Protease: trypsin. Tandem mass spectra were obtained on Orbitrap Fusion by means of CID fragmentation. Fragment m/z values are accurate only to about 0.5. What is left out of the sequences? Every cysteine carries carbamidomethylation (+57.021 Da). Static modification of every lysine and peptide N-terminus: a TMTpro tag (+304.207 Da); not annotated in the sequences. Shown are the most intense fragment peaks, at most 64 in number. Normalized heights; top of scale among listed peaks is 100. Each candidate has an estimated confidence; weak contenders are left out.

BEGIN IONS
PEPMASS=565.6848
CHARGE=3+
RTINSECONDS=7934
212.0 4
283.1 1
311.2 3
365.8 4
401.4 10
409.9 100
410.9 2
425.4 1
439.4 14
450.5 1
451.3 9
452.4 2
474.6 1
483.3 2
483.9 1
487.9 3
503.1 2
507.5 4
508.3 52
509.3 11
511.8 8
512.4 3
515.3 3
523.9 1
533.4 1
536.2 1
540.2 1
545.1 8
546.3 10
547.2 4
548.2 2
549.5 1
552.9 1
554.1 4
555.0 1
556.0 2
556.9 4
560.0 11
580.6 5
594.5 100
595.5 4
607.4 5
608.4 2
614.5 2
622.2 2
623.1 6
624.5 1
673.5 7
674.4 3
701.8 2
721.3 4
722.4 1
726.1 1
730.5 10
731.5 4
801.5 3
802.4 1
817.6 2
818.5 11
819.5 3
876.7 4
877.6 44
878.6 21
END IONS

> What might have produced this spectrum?
VGVIGFPNVGK (firm)

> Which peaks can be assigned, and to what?
451.3 -> y(1); 508.3 -> y(2); 607.4 -> y(3); 818.5 -> y(5); 409.9 -> y(5)(2+); 483.3 -> y(6)(2+); 511.8 -> y(7)(2+); 673.5 -> b(4); 730.5 -> b(5); 365.8 -> b(5)(2+); 877.6 -> b(6); 439.4 -> b(6)(2+); 487.9 -> b(7)(2+); 594.5 -> b(9)(2+); 623.1 -> b(10)(2+); 801.5 -> y(5)-NH3; 401.4 -> y(5)-NH3(2+); 452.4 -> y(1) 13C; 509.3 -> y(2) 13C; 608.4 -> y(3) 13C; 674.4 -> b(4) 13C; 731.5 -> b(5) 13C; 802.4 -> y(5)-NH3 13C; 819.5 -> y(5) 13C; 878.6 -> b(6) 13C

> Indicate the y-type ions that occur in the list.
y1, y2, y3, y5, y6 and y7.

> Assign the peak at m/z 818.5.
The annotation at m/z 818.5 is y(5), which stands for the last 5 residues (PNVGK), charge 1+.

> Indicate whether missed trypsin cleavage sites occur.
None.

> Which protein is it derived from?
Guanine nucleotide-binding protein-like 3 (GNL3, Q9BVP2), residues 257 to 267.